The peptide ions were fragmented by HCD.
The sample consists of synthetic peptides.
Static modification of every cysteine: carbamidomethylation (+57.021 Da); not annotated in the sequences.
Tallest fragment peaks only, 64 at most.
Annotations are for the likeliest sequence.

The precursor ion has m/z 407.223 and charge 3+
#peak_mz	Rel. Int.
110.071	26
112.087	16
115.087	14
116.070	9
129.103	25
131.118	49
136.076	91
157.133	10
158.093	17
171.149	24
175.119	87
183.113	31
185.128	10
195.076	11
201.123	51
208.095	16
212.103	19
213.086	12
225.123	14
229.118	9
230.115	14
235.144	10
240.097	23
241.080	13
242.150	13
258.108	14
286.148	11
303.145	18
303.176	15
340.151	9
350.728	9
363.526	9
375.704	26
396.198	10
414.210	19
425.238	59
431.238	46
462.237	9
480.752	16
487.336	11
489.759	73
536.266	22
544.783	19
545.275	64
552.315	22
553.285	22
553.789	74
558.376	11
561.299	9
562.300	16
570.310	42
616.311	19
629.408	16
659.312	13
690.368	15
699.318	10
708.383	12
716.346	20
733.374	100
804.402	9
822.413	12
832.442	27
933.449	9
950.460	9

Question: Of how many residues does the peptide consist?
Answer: The peptide has 9 residues.

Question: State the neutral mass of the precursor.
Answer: (m/z − 1.00728) × 3 = 1218.647 Da.

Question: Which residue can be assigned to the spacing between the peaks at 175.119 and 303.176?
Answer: The peaks are 128.057 apart, matching glutamine (Q) with residue mass 128.059.

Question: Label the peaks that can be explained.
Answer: 175.119 (y1) | 303.176 (y2) | 431.238 (y3) | 375.704 (y5^2) | 425.238 (y6^2) | 489.759 (y7^2) | 553.789 (y8^2) | 242.150 (b2) | 158.093 (y1-NH3) | 286.148 (y2-NH3) | 414.210 (y3-NH3) | 570.310 (y4-NH3) | 733.374 (y5-NH3) | 832.442 (y6-NH3) | 480.752 (y7-H2O^2) | 544.783 (y8-H2O^2) | 545.275 (y8-NH3^2) | 225.123 (b2-NH3) | 201.123 (internal EV-CO) | 229.118 (internal EV) | 230.115 (internal QE-CO) | 240.097 (internal QE-H2O) | 258.108 (internal QE) | 112.087 (immonium R-NH3) | 136.076 (immonium Y)

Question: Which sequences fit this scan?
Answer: LQEVYRQQR (secure)

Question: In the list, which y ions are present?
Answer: y1, y2, y3, y5, y6, y7 and y8.

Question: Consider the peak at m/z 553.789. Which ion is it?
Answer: The peak at m/z 553.789 is the ion y8^2, which here means the last 8 residues (QEVYRQQR), charge 2+.

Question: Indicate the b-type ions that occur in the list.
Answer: b2.